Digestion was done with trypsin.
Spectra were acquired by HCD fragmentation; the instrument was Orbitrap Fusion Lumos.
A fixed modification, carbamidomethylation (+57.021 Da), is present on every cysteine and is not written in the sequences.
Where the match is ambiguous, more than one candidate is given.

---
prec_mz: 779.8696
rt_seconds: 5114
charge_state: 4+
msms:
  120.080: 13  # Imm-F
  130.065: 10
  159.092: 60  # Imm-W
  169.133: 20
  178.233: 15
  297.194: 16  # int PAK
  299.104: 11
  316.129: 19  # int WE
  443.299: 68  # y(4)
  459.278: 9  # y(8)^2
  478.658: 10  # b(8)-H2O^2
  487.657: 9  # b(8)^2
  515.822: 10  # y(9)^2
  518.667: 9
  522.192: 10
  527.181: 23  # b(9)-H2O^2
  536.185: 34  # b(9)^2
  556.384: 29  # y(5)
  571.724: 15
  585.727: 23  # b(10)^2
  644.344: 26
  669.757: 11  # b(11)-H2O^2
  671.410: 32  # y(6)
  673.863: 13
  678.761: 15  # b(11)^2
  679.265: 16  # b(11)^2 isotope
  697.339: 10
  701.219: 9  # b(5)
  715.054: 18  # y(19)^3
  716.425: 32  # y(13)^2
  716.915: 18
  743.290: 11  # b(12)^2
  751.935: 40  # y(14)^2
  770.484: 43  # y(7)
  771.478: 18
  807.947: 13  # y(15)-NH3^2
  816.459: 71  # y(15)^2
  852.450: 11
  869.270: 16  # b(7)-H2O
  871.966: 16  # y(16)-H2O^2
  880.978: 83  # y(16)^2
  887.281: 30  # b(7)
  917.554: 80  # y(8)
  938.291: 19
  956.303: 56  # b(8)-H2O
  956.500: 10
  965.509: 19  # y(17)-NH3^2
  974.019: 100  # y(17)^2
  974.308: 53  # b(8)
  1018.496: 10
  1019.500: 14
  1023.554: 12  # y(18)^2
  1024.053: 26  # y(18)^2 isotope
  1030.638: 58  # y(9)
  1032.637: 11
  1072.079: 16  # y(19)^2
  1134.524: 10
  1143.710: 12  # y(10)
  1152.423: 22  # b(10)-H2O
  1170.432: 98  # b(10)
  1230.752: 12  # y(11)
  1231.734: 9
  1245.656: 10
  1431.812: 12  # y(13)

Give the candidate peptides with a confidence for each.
{"ENCHCGESPVWEEASNSLLFVDIPAKK": 0.99}